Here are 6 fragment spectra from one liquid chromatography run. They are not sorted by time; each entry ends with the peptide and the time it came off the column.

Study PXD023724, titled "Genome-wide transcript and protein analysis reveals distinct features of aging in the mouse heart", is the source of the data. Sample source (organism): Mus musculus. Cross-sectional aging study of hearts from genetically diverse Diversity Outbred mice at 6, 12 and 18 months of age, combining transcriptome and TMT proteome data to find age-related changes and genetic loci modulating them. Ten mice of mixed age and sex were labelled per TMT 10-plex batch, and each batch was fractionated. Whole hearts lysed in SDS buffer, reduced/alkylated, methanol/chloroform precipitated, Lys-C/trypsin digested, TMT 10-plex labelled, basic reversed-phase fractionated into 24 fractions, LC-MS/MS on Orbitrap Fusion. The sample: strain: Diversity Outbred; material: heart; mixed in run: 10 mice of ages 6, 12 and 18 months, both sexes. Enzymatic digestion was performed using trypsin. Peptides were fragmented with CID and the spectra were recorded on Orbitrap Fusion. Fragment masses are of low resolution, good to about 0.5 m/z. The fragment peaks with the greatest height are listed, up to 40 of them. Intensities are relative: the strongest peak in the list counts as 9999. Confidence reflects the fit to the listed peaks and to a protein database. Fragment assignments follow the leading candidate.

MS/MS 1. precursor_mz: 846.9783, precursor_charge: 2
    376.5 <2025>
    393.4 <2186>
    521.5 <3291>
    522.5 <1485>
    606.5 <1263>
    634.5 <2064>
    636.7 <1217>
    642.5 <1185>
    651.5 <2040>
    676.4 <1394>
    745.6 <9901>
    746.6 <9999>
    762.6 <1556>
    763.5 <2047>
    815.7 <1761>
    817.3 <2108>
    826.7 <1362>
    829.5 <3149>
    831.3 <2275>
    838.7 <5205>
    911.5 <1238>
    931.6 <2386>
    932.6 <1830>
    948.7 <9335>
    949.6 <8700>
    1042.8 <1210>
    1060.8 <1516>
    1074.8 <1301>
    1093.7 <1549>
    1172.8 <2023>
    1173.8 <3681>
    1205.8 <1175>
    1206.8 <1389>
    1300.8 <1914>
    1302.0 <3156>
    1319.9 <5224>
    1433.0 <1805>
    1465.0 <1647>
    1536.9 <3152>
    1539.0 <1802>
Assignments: y7 at 745.6 | y11 at 1172.8 | y12 at 1300.8 | b1 at 393.4 | b2 at 521.5 | b3 at 634.5 | b4 at 762.6 | b6 at 948.7 | b9 at 1205.8 | y10-NH3 at 1042.8 | b5-H2O at 815.7 | a3 at 606.5 | y9 or b6-NH3 at 931.6 | b2+i at 522.5
Peptide candidates:
  [TMT6plex]-YQLQADGSLIISR (99%)
Retention time: 88.7 min

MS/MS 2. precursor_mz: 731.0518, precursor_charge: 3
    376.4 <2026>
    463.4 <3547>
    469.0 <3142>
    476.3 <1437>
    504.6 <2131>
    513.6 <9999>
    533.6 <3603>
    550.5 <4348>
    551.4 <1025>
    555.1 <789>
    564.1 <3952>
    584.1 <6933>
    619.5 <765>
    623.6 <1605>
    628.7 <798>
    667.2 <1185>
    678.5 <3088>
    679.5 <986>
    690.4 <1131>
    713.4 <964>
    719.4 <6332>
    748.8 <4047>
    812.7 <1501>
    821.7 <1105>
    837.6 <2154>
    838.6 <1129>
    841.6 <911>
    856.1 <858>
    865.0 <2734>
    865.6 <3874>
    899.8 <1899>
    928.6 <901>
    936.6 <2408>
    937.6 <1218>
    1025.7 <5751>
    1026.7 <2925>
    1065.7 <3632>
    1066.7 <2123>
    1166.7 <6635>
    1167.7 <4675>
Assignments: y1 at 376.4 | y2 at 463.4 | y3 at 550.5 | y4 at 678.5 | y5 at 841.6 | y6 at 928.6 | y7 at 1025.7 | y7^2 at 513.6 | y8^2 at 564.1 | y9^2 at 628.7 | b4 at 690.4 | b5 at 837.6 | b6 at 936.6 | b6^2 at 469.0 | b7 at 1065.7 | b7^2 at 533.6 | b8 at 1166.7 | b8^2 at 584.1 | b12^2 at 821.7 | b13^2 at 865.0 | y7-H2O^2 at 504.6 | y8-H2O^2 at 555.1 | y9-H2O^2 at 619.5 | b9-H2O^2 at 623.6 | b10-H2O^2 at 667.2 | b11-H2O^2 at 748.8 | b12-H2O^2 at 812.7 | b13-H2O^2 at 856.1 | b14-H2O^2 at 899.8 | y3+i at 551.4 | y4+i at 679.5 | b5+i at 838.6 | b6+i at 937.6 | y7+i at 1026.7 | b7+i at 1066.7 | b8+i at 1167.7
Peptide candidates:
  [TMT6plex]-SMLEFVETPSYQSSK[TMT6plex] (99%)
Retention time: 115.4 min

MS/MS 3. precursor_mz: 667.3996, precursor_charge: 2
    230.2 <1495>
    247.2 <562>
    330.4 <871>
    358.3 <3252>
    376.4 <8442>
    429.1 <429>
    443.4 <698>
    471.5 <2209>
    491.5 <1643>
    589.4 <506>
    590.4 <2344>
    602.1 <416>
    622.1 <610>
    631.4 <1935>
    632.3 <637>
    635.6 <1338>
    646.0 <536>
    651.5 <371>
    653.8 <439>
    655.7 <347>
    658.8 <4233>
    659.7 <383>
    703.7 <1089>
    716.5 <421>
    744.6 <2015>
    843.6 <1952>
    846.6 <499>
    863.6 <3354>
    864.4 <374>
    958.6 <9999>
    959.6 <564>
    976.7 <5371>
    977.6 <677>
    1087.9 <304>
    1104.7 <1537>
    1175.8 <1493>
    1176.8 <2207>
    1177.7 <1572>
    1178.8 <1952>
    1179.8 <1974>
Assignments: y1 at 376.4 | y2 at 491.5 | y3 at 590.4 | y4 at 703.7 | y5 at 863.6 | y6 at 976.7 | b1 at 358.3 | b2 at 471.5 | b3 at 631.4 | b4 at 744.6 | b5 at 843.6 | b6 at 958.6 | y5-NH3 at 846.6 | a1 at 330.4 | a2 at 443.4 | a4 at 716.5 | prec-H2O^2 at 658.8 | b3+i at 632.3 | y6+i at 977.6
Peptide candidates:
  [TMT6plex]-QIC[Carbamidomethyl]IVDK[TMT6plex] (99%)
Retention time: 65.4 min

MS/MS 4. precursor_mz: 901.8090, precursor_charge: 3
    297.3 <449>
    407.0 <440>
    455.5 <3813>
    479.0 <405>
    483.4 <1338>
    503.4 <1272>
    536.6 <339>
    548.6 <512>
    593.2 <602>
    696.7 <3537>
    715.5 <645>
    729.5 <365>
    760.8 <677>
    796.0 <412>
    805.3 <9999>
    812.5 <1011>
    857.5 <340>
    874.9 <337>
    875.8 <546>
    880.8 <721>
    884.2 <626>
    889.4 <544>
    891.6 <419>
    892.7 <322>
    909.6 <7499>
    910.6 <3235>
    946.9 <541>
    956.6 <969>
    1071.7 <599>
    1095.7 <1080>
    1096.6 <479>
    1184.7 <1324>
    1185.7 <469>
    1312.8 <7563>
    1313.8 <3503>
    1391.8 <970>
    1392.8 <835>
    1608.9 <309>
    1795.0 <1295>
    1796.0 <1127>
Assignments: y4 at 503.4 | y6 at 715.5 | y7 at 812.5 | y7^2 at 407.0 | y8 at 909.6 | y8^2 at 455.5 | y9 at 1095.7 | y9^2 at 548.6 | y12 at 1391.8 | y12^2 at 696.7 | y15^2 at 874.9 | b5 at 729.5 | b6 at 857.5 | b7 at 956.6 | b7^2 at 479.0 | b8 at 1071.7 | b8^2 at 536.6 | b9 at 1184.7 | b10 at 1312.8 | b13 at 1608.9 | b13^2 at 805.3 | b14 at 1795.0 | b15^2 at 946.9 | y8-H2O at 891.6 | b3-NH3 at 483.4 | b13-H2O^2 at 796.0 | y8+i at 910.6 | y9+i at 1096.6 | b9+i at 1185.7 | b10+i at 1313.8 | y12+i at 1392.8 | b14+i at 1796.0
Peptide candidates:
  [TMT6plex]-AAQTQQVDLQPQAWPPPDTQVR (99%)
Retention time: 85.1 min

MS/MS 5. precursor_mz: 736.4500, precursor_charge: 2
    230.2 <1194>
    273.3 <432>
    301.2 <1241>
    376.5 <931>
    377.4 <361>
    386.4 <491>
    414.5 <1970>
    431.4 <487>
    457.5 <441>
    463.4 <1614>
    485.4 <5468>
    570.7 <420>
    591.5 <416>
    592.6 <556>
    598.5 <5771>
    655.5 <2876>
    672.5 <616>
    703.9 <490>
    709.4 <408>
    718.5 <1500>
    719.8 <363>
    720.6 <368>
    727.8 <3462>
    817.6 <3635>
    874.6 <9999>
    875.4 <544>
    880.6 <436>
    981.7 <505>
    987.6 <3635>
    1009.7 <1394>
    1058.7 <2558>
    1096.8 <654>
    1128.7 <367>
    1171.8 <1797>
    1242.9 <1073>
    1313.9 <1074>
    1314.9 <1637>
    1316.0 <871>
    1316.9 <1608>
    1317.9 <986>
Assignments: y1 at 376.5 | y2 at 463.4 | y3 at 592.6 | y4 at 720.6 | y5 at 817.6 | y6 at 874.6 | y7 at 987.6 | y8 at 1058.7 | y9 at 1171.8 | b1 at 301.2 | b2 at 414.5 | b3 at 485.4 | b4 at 598.5 | b5 at 655.5 | b7 at 880.6 | b8 at 1009.7 | b9 at 1096.8 | a1 at 273.3 | a2 at 386.4 | a3 at 457.5 | a4 at 570.7 | a8 at 981.7 | prec-H2O^2 at 727.8
Peptide candidates:
  [TMT6plex]-ALAIGPQESK[TMT6plex] (99%)
Retention time: 60.7 min

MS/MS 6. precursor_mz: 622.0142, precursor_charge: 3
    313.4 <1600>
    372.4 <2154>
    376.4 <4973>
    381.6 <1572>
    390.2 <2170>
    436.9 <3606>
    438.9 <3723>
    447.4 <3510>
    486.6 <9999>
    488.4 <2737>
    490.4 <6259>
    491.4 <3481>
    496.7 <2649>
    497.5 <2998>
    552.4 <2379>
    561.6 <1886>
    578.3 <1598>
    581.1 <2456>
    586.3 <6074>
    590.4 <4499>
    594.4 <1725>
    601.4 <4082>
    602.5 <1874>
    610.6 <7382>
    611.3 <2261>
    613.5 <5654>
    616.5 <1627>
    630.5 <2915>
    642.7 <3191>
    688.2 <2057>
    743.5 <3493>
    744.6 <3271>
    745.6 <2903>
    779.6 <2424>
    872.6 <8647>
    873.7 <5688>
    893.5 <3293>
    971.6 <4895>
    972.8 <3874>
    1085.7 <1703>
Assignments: y1 at 376.4 | y2 at 490.4 | y4 at 779.6 | y4^2 at 390.2 | y5 at 893.5 | y5^2 at 447.4 | y6^2 at 496.7 | y7^2 at 561.6 | b4 at 630.5 | b5 at 743.5 | b5^2 at 372.4 | b6 at 872.6 | b6^2 at 436.9 | b7 at 971.6 | b7^2 at 486.6 | b8 at 1085.7 | b10^2 at 688.2 | y7-H2O^2 at 552.4 | prec-H2O^3 at 616.5 | b6+i at 873.7 | b7+i at 972.8
Peptide candidates:
  [TMT6plex]-VTSLLEVNC[Carbamidomethyl]ENK[TMT6plex] (99%)
Retention time: 98.3 min